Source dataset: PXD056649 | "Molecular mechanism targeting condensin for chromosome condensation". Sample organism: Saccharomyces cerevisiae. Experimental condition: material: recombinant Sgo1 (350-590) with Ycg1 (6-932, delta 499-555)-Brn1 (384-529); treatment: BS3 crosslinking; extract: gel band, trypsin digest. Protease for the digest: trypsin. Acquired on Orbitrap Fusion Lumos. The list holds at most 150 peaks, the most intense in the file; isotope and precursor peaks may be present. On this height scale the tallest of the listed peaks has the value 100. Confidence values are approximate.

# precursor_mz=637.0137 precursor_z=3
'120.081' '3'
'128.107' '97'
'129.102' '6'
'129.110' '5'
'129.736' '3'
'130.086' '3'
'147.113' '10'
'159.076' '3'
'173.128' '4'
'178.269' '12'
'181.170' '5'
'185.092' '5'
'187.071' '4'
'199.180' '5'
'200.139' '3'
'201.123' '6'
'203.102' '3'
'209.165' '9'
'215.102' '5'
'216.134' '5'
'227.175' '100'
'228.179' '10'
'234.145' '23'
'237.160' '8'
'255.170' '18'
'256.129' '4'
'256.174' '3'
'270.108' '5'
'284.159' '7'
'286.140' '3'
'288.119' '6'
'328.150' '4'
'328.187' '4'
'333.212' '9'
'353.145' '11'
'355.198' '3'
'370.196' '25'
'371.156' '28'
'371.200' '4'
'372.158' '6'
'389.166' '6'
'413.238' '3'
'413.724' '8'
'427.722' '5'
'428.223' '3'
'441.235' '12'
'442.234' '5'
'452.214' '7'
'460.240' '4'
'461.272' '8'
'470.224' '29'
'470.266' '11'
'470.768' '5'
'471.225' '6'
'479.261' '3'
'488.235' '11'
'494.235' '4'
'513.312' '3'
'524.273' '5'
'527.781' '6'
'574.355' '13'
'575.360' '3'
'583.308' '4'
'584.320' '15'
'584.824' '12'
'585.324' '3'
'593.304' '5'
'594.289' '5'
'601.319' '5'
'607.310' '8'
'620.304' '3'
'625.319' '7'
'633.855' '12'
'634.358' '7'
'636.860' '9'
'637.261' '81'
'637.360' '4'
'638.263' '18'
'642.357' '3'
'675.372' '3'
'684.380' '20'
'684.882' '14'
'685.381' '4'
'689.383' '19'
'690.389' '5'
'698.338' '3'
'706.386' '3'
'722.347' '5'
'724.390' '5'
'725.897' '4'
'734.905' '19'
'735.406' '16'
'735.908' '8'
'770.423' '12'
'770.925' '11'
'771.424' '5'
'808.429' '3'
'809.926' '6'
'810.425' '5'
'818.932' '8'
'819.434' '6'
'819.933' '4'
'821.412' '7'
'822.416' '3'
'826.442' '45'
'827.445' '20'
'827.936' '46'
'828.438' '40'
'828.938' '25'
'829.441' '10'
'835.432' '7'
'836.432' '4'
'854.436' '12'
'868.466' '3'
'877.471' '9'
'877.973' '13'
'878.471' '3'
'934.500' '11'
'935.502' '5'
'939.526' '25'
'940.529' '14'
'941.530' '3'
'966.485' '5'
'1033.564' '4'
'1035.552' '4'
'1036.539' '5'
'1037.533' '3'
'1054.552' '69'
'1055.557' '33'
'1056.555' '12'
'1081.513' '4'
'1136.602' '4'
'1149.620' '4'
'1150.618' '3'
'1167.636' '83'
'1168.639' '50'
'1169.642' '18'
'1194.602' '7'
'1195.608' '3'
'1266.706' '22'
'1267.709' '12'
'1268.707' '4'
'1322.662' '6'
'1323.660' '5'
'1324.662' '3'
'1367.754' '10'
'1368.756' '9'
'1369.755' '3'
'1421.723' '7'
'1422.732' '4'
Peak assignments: 147.113 -> y1 +K, 234.145 -> y2 +S, 333.212 -> y3 +V, 461.272 -> y4 +Q, 574.355 -> y5 +L, 689.383 -> y6 +D, 826.442 -> y7 +H, 413.724 -> y7^2+, 939.526 -> y8 +I, 470.266 -> y8^2+, 1054.552 -> y9 +D, 527.781 -> y9^2+, 1167.636 -> y10 +I, 584.320 -> y10^2+, 1266.706 -> y11 +V, 633.855 -> y11^2+, 1367.754 -> y12 +T, 684.380 -> y12^2+, 734.905 -> y13^2+ +T, 770.423 -> y14^2+ +A, 827.936 -> y15^2+ +D, 877.471 -> y16^2+ +V, 255.170 -> b2 +(+42.01)-LV, 370.196 -> b3 +D, 441.235 -> b4 +A, 129.102 -> y1-H2O, 130.086 -> y1-NH3, 216.134 -> y2-H2O, 808.429 -> y7-H2O, 1036.539 -> y9-H2O, 1149.620 -> y10-H2O, 675.372 -> y12-H2O^2+, 725.897 -> y13-H2O^2+, 818.932 -> y15-H2O^2+, 868.466 -> y16-H2O^2+, 237.160 -> b2-H2O, 524.273 -> b5-H2O, 625.319 -> b6-H2O, 724.390 -> b7-H2O, 128.107 -> a1, 227.175 -> a2, 413.238 -> a4, 159.076 -> DA-CO internal, 173.128 -> TV-CO internal, 185.092 -> TT-H2O internal, 187.071 -> DA internal, 201.123 -> TV internal, 203.102 -> TT internal, 215.102 -> VD internal, 270.108 -> DAT-H2O internal, 286.140 -> VDA internal, 288.119 -> DAT internal, 328.187 -> VID internal, 389.166 -> DATT internal, 479.261 -> IDIH internal, 494.235 -> HDLQ internal, 129.110 -> a1 isotope, 228.179 -> a2 isotope, 256.174 -> b2 isotope, 371.200 -> b3 isotope, 442.234 -> b4 isotope, 470.768 -> y8^2+ isotope, 575.360 -> y5 isotope, 584.824 -> y10^2+ isotope, 585.324 -> y10^2+ 2nd isotope, 634.358 -> y11^2+ isotope, 684.882 -> y12^2+ isotope, 685.381 -> y12^2+ 2nd isotope, 690.389 -> y6 isotope, 735.406 -> y13^2+ isotope, 735.908 -> y13^2+ 2nd isotope, 770.925 -> y14^2+ isotope, 771.424 -> y14^2+ 2nd isotope, 819.434 -> y15-H2O^2+ isotope, 819.933 -> y15-H2O^2+ 2nd isotope, 827.445 -> y7 isotope, 828.438 -> y15^2+ isotope, 828.938 -> y15^2+ 2nd isotope, 829.441 -> y15^2+ 3rd isotope, 877.973 -> y16^2+ isotope, 878.471 -> y16^2+ 2nd isotope, 940.529 -> y8 isotope, 941.530 -> y8 2nd isotope, 1055.557 -> y9 isotope, 1056.555 -> y9 2nd isotope, 1150.618 -> y10-H2O isotope, 1168.639 -> y10 isotope, 1169.642 -> y10 2nd isotope, 1267.709 -> y11 isotope, 1268.707 -> y11 2nd isotope, 1368.756 -> y12 isotope, 1369.755 -> y12 2nd isotope
Best candidate: (+42.01)-LVDATTVIDIHDLQVSK (confidence 75%); else other (confidence 25%)